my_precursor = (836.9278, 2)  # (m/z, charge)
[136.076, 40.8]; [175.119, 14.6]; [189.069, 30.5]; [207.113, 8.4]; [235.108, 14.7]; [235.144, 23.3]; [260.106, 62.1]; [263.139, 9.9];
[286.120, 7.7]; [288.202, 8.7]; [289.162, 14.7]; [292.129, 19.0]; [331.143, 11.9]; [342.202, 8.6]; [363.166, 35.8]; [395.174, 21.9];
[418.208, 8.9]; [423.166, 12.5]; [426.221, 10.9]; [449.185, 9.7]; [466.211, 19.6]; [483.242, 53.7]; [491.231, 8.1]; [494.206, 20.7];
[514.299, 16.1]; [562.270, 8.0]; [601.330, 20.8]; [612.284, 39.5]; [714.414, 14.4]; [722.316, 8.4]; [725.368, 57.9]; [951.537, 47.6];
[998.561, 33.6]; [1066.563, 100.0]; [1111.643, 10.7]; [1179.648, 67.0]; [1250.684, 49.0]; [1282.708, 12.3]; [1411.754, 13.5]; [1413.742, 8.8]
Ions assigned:
175.119 → y1 +R
289.162 → y3 +GG
426.221 → y4 +H
483.242 → y5 +G
612.284 → y6 +E
725.368 → y7 +L
951.537 → y9 +LL
1066.563 → y10 +D
1179.648 → y11 +I
1250.684 → y12 +A
1413.742 → y13 +Y
189.069 → b2 +MG
260.106 → b3 +A
423.166 → b4 +Y
494.206 → b5 +A
722.316 → b7 +ID
466.211 → y5-NH3
395.174 → a4
207.113 → int. AY-CO
235.108 → int. AY
292.129 → int. GAY
342.202 → int. IDL
363.166 → int. GAYA
136.076 → Imm-Y
Candidate sequences:
- MGAYAIDLLLEGHGGR - 0.99
Formula: C73H117N21O22S
Precursor mass error: +0.5 ppm
Backbone bonds with an ion: 12 of 15
Measured neutral mass: 1671.841 Da

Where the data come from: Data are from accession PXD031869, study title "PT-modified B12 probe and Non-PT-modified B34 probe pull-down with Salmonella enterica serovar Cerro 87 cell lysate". The sample analysed here came from Salmonella enterica subsp. enterica serovar Cerro. Pull-down of proteins from Salmonella enterica serovar Cerro 87 lysate using biotinylated DNA probes with or without phosphorothioate (PT) modification. The design compares proteins bound to the PT-modified probe (B12) with those bound to the non-PT probe (B34), which has the same sequence. Enzymatic digestion was performed using trypsin. Instrument used: Q Exactive.